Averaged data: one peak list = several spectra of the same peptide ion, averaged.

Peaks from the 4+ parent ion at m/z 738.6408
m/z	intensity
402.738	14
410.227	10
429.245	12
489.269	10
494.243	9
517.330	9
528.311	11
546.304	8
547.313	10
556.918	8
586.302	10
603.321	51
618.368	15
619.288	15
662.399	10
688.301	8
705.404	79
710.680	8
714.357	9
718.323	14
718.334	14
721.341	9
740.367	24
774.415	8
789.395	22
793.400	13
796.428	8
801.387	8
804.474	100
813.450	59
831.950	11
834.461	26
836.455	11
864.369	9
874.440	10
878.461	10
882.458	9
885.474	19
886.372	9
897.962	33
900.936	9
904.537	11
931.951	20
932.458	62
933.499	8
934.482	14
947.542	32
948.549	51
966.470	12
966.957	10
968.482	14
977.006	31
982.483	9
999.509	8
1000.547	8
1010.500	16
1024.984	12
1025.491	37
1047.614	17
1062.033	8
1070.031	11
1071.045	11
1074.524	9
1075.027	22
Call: KFNVGGPIWSAPIHDQDWVVSTLTGVK (prob. 0.99)
Molecular formula: C137H207N35O38 | Order taken from the database: K1-V4, P7-I8, P12-Q16, L23-K27
Peak assignments: y5 (517.330) | y6 (618.368) | y7 (705.404) | y8 (804.474) | y8^2 (402.738) | y16^2 (897.962) | y17^2 (933.499) | y18^2 (977.006) | y19^2 (1070.031) | b4 (489.269) | b5 (546.304) | b6 (603.321) | b8 (813.450) | b9 (999.509) | b16^2 (874.440) | b17^2 (931.951) | b18^2 (1024.984) | b19^2 (1074.524) | y18-NH3^2 (968.482) | b6-NH3 (586.302) | b8-NH3 (796.428) | b9-NH3 (982.483) | b15-H2O^2 (801.387) | b19^2 M+1 (1075.027)

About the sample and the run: Sample origin: Zea mays. Fragmentation was carried out by CID.